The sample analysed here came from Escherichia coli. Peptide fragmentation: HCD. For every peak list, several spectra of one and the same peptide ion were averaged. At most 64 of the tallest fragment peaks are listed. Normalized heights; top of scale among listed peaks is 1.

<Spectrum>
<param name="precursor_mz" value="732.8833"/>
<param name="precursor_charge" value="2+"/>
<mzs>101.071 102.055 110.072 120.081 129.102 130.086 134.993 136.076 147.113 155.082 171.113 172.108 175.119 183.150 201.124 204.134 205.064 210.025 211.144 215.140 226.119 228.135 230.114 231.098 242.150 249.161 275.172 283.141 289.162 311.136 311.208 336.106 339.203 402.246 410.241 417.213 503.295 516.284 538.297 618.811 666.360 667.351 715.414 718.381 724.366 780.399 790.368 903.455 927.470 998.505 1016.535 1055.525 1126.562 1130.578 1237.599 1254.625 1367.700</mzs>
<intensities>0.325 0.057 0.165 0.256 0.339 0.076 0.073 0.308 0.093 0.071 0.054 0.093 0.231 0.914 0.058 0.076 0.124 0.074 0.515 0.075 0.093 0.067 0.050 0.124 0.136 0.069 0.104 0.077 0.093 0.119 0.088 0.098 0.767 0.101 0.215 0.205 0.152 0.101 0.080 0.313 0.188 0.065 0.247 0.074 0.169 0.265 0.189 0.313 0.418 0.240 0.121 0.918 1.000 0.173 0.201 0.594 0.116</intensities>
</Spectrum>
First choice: PLQAGAFNYTLNR (very strong)
Modified residues: none
Monoisotopic mass: 1463.7521 Da
Intensity explained: 72%
Bonds covered: 12 of 12
Order taken from the database: none
Interpreted peaks:
175.12	y1
289.16	y2
402.25	y3
503.30	y4
666.36	y5
780.40	y6
927.47	y7
998.51	y8
1055.53	y9
1126.56	y10
1254.63	y11
1367.70	y12
211.14	b2
339.20	b3
410.24	b4
538.30	b6
1237.60	y11-NH3
618.81	y11-H2O++
667.35	b7-H2O
183.15	a2
311.21	a3
724.37	precursor-NH3++
215.14	internal-TL
228.14	internal-LN
242.15	internal-LQ
101.07	imm(Q)
120.08	imm(F)
136.08	imm(Y)